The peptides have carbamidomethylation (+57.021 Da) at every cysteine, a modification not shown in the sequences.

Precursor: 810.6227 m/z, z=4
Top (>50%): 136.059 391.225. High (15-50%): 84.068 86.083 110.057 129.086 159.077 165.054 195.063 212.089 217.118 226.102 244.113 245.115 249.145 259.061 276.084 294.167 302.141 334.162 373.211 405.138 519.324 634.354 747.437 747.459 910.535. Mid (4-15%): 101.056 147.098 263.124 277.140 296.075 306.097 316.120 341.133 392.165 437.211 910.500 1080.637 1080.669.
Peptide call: M(+15.99)QEAS(+79.97)NGKDTMTGHWEIM(+15.99)GLYIDKPFK (less likely); M(+15.99)QEAS(+79.97)NGKDTM(+15.99)TGHWEIMGLYIDKPFK (less likely); M(+15.99)QEASNGKDT(+79.97)M(+15.99)TGHWEIMGLYIDKPFK (less likely); M(+15.99)QEASNGKDTM(+15.99)T(+79.97)GHWEIMGLYIDKPFK (less likely)
The peaks do not settle the modification site.
Measured neutral mass: 3238.462 Da
Interpreted peaks for the first candidate: b3 (405.138); y4 (519.324); y5 (634.354); y6 (747.437); y7 (910.500)

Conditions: Sample from Bacillus subtilis. The sample: extract: phosphopeptide enrichment. Digestion was done with trypsin. Instrument: TripleTOF 5600.